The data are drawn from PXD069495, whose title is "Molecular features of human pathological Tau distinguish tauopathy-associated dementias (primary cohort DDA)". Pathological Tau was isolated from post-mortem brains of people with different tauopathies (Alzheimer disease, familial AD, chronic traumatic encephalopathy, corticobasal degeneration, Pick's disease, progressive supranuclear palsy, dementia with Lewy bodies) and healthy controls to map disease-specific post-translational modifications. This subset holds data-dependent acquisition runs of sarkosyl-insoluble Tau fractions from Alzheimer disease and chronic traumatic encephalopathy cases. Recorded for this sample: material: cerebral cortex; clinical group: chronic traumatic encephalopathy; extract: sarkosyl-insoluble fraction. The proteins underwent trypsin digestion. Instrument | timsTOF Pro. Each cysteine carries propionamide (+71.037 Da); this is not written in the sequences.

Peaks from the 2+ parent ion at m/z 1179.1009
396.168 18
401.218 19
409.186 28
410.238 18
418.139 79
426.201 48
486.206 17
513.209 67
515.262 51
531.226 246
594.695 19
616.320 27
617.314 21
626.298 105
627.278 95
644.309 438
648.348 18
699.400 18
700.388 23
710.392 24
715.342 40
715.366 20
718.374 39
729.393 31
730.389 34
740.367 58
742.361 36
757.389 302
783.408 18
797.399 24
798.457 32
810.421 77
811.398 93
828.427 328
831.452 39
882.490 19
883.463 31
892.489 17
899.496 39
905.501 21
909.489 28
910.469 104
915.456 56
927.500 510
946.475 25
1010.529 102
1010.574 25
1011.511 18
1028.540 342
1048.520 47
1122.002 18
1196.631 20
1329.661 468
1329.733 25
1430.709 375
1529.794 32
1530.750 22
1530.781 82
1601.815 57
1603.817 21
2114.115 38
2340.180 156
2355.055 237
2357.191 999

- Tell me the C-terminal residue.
  That is lysine (K).

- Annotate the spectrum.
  [(401.218, "int CLI"), (418.139, "b3"), (513.209, "b4-H2O"), (515.262, "int NCLI"), (531.226, "b4"), (626.298, "b5-H2O"), (627.278, "b5-NH3"), (644.309, "b5"), (718.374, "y7"), (729.393, "a6"), (740.367, "b6-NH3"), (757.389, "b6"), (810.421, "b7-H2O"), (811.398, "b7-NH3"), (828.427, "b7"), (831.452, "y8"), (899.496, "a8"), (909.489, "b8-H2O"), (910.469, "b8-NH3"), (927.500, "b8"), (946.475, "y9"), (1010.529, "b9-H2O"), (1011.511, "b9-NH3"), (1028.540, "b9"), (1196.631, "b11"), (1329.661, "y13"), (1430.709, "y14"), (1529.794, "y15"), (2114.115, "y20"), (2357.191, "precursor")]

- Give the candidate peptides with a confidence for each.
  ENCLILAVTPANTDLANSDALK - near certain, 98%

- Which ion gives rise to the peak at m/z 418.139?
  That peak, m/z 418.139, is b3: the first 3 residues (ENC), charge 1+.

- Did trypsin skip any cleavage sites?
  The peptide contains none.

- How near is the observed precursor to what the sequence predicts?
  Taking 1179.1045 as the calculated m/z, the error equals -3.0 ppm.

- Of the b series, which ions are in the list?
  b3, b4, b5, b6, b7, b8, b9 and b11.